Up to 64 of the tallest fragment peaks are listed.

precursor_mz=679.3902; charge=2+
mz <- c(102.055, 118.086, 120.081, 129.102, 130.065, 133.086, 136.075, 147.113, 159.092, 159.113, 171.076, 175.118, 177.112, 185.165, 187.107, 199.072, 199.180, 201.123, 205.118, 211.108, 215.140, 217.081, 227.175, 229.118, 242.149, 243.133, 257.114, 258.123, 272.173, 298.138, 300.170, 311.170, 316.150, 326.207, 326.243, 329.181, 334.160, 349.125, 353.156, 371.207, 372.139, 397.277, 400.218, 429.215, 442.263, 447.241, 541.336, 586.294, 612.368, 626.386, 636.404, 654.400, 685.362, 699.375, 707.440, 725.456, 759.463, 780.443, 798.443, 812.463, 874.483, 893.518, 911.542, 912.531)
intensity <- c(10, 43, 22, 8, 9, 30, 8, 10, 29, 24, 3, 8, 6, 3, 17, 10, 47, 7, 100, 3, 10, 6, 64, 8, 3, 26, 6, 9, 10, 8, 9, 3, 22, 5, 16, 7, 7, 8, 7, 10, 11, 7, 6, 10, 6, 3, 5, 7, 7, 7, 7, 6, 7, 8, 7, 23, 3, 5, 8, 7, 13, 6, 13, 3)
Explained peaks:
  118.086 y_1
  205.118 y_2
  334.160 y_3
  447.241 y_4
  227.175 b_2
  326.243 b_3
  397.277 b_4
  541.336 b_6
  725.456 b_8
  911.542 b_9
  187.107 y_2-18
  316.150 y_3-18
  636.404 b_7-18
  707.440 b_8-18
  893.518 b_9-18
  199.180 a_2
  199.072 internal-ES-18
  201.123 internal-SL
  215.140 internal-LE-28
  217.081 internal-ES
  243.133 internal-LE
  258.123 internal-AW
  272.173 internal-WL-28
  300.170 internal-WL
  329.181 internal-AGSL
  371.207 internal-LAW
  429.215 internal-WLE
  102.055 immonium E
  159.092 immonium W
Peptide call: LLVAGSLAWLESV (prob. 0.99)
Molecular formula: C64H104N14O18 | Explained intensity: 65% | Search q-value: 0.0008 | Measured neutral mass: 1356.766 Da | Order not fixed by the main ion series: G5-S6, L7-A8

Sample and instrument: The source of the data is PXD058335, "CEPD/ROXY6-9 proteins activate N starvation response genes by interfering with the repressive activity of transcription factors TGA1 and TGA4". This one is from Arabidopsis thaliana. Sample details: strain: Col-0; material: root; treatment: biotin 150 µM, 1 h; extract: streptavidin pull-down of biotinylated proteins. The digestion used trypsin. Spectrometer: Q Exactive HF. Where isotope peaks gave a fragment's charge, it was converted to its singly charged m/z.